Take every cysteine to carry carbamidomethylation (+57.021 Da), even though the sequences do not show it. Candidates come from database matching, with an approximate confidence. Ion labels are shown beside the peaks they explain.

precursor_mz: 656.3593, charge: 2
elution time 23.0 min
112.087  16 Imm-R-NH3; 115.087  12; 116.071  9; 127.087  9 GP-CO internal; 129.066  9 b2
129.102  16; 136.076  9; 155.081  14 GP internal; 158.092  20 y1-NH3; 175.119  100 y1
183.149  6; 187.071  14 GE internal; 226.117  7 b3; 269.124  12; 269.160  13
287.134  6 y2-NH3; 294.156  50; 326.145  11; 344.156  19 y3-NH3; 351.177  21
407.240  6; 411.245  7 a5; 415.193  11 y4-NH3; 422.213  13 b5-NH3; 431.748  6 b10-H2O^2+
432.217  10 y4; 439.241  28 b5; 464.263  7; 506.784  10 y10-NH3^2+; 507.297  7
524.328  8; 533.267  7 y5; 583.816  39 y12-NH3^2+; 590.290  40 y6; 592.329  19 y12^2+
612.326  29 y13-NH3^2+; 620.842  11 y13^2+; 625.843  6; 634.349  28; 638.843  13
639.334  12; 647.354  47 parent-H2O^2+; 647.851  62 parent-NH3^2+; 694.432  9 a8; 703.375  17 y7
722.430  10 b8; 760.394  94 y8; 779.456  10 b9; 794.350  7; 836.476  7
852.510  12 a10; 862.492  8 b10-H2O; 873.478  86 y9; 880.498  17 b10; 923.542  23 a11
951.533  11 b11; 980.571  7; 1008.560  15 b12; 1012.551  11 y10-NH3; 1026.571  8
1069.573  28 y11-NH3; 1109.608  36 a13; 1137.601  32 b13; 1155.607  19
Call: AGPGRLGLGTAGER
Match confidence: confident, 99%
Modified residues: none; Formula: C54H94N20O18; Share of listed intensity explained: 77%; Bond coverage: 12 of 13

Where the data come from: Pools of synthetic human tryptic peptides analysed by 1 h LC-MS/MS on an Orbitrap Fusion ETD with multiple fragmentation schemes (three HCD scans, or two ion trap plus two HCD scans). MS2 fragmentation method: HCD. Sample: chemically synthesised peptides.